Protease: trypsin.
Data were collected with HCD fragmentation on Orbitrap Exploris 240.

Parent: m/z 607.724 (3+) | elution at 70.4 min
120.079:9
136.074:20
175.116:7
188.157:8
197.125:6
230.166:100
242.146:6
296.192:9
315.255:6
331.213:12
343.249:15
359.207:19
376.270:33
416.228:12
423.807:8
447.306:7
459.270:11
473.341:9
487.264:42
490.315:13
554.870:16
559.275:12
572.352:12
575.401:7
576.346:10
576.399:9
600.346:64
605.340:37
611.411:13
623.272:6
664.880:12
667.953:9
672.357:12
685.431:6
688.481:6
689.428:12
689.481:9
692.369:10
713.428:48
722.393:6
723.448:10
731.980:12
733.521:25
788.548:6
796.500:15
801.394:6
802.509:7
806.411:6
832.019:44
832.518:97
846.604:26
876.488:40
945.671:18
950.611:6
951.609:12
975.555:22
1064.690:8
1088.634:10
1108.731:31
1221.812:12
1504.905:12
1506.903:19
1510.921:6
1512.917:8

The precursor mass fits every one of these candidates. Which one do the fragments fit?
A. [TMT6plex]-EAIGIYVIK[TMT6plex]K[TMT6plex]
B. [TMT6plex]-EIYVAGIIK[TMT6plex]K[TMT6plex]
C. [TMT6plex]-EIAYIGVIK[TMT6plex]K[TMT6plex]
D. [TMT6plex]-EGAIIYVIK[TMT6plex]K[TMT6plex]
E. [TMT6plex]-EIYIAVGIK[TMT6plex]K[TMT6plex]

Which one? D, [TMT6plex]-EGAIIYVIK[TMT6plex]K[TMT6plex]. Matching b and y ions: 18 for A, 9 for B, 12 for C, 21 for D and 9 for E.

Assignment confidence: very strong, 99%
Matched peaks: 136.074 is immonium Y; 230.166 is tag ion; 242.146 is int(GAI); 331.213 is a1; 359.207 is b1; 376.270 is y1; 416.228 is b2; 423.807 is y3²⁺; 459.270 is a3; 473.341 is y4²⁺; 487.264 is b3; 554.870 is y5²⁺; 572.352 is a4; 600.346 is b4; 611.411 is y6²⁺; 667.953 is y7²⁺; 685.431 is a5; 713.428 is b5; 723.448 is b9²⁺; 731.980 is y9²⁺; 733.521 is y2; 846.604 is y3; 876.488 is b6; 945.671 is y4; 975.555 is b7; 1088.634 is b8; 1108.731 is y5; 1221.812 is y6